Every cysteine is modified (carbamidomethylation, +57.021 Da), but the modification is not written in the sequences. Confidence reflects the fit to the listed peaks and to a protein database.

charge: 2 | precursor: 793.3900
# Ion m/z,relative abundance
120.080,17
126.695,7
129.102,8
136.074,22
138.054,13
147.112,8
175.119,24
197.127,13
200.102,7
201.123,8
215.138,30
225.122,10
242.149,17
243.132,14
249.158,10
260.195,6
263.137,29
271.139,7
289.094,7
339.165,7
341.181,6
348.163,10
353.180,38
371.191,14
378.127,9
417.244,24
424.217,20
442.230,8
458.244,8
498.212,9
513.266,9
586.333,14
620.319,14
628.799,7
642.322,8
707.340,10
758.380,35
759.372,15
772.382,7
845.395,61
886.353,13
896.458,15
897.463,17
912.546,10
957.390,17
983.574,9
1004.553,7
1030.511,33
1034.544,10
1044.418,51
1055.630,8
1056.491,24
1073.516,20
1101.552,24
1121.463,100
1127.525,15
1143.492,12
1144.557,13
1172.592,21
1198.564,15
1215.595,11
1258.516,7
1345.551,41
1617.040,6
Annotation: 845.395 y7 | 353.180 b3-H2O | 215.138 a2 | 175.119 y1 | 1056.491 y9-NH3 | 417.244 y3 | 1073.516 y9 | 424.217 b4-H2O | 1198.564 y11-NH3 | 1127.525 y10-NH3 | 243.132 b2 | 371.191 b3 | 1144.557 y10 | 1215.595 y11 | 225.122 b2-H2O | 513.266 b5 | 442.230 b4 | 271.139 internal QAA | 200.102 internal AAG
First choice: ELQAAGK(carb)SPEDLER
Match probability: 90%
Calculated monoisotopic mass: 1584.7744 Da; Precursor mass error: -5.6 ppm; Explained intensity: 33%; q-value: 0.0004; Measured neutral mass: 1584.765 Da; Stretches of unproven order: E1-L2, G6-K7, S8-D11, L12-E13

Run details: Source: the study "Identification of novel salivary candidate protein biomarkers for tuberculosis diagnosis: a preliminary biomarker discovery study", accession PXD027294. The sample was prepared from Homo sapiens. Sample conditions: material: saliva. The peptides come from proteins digested with trypsin. Instrument and fragmentation method: Q Exactive, HCD.